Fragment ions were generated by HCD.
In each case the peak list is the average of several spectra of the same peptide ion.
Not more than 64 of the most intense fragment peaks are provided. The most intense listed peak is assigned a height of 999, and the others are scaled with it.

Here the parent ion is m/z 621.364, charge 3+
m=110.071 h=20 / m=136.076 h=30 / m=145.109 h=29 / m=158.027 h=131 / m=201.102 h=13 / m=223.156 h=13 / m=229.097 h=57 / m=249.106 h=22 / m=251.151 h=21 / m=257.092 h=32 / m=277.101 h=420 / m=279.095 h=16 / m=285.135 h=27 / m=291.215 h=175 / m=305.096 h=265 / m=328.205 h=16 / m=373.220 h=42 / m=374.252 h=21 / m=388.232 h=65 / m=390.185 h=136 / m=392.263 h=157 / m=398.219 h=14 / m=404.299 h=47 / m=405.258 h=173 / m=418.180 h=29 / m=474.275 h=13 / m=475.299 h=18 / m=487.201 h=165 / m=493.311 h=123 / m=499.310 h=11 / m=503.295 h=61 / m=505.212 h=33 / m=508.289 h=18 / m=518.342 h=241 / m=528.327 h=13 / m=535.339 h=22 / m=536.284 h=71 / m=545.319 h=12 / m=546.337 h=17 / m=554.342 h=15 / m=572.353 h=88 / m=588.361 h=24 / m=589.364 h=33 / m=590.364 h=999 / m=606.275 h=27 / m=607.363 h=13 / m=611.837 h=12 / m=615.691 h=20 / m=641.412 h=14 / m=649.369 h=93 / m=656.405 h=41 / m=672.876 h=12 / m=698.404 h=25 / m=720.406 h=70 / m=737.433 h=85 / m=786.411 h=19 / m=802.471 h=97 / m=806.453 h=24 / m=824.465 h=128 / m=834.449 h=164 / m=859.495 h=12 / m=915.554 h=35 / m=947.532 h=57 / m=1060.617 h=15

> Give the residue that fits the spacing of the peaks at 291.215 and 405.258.
The residue matching the gap of 114.043 is asparagine (N), residue mass 114.043.

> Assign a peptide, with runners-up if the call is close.
#1 (itraq4)-IDYLANILFHLNK(itraq4) [99%]

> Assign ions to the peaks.
mz,ion
110.07,H immonium
136.08,Y immonium
145.11,tag ion
291.22,y1
328.21,y4^2
373.22,b2
388.23,y2-NH3
398.22,int LFH
405.26,y2
508.29,a3
518.34,y3
536.28,b3
607.36,y9^2
615.69,precursor-NH3^3
649.37,b4
672.88,b10^2
720.41,b5
802.47,y5
806.45,a6
834.45,b6
915.55,y6
947.53,b7
1060.62,b8

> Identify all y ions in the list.
y1, y2, y3, y4, y5, y6 and y9.

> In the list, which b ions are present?
b2, b3, b4, b5, b6, b7, b8 and b10.

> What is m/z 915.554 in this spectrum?
m/z 915.554 corresponds to y6, i.e. the last 6 residues (LFHLNK), charge 1+.